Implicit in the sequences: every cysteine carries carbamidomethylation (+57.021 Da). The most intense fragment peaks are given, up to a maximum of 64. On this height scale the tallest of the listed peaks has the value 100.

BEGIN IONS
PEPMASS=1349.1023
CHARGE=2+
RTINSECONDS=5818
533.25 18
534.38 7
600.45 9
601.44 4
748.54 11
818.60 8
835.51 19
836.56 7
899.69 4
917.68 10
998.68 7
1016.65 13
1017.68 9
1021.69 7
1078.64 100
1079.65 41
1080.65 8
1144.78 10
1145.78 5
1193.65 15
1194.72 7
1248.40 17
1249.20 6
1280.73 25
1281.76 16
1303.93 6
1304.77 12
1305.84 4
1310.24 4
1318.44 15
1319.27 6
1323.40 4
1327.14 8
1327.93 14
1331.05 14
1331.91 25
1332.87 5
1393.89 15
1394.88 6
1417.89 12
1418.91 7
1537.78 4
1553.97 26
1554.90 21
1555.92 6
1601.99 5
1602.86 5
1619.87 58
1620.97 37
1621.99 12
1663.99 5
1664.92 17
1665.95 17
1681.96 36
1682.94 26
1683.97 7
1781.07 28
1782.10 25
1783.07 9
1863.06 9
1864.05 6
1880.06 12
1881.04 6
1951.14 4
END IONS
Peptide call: TTGGKDEEVVQCLSDGWSSQPTCR
Probability: 99%
Lower-ranked matches: -
PTMs: only the fixed ones | Formula: C109H173N33O43S2 | Monoisotopic mass: 2696.1806 Da | Bonds covered: 12 of 23 | Precursor neutral mass: 2696.190 Da | Residues the ladder does not order: G3-E8, S19-R24
Matched peaks: 748.54 y6 | 835.51 y7 | 836.56 y7 iso1 | 899.69 b9-H2O | 917.68 b9 | 998.68 b10-H2O | 1016.65 b10 | 1017.68 b10 iso1 | 1021.69 y8 | 1078.64 y9 | 1079.65 y9 iso1 | 1144.78 b11 | 1145.78 b11 iso1 | 1193.65 y10 | 1194.72 y10 iso1 | 1248.40 y22^2 | 1280.73 y11 | 1281.76 y11 iso1 | 1304.77 b12 | 1305.84 b12 iso1 | 1393.89 y12 | 1394.88 y12 iso1 | 1417.89 b13 | 1418.91 b13 iso1 | 1553.97 y13 | 1554.90 y13 iso1 | 1601.99 b15-H2O | 1619.87 b15 | 1620.97 b15 iso1 | 1663.99 y14-H2O | 1664.92 y14-NH3 | 1665.95 y14-NH3 iso1 | 1681.96 y14 | 1682.94 y14 iso1 | 1781.07 y15 | 1782.10 y15 iso1 | 1863.06 b17 | 1864.05 b17 iso1 | 1880.06 y16 | 1881.04 y16 iso1

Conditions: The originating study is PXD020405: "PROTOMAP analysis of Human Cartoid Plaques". Sampled organism(s): Homo sapiens. Sample conditions: material: carotid atherosclerotic plaque tissue; clinical group: carotid atherosclerosis; method: SDS-PAGE in-gel tryptic digest, label-free LC-MS/MS; fraction: gel band 6. For digestion, trypsin was used. Fragmentation technique: CID. Fragments were measured at unit resolution, so match them within 0.5 m/z.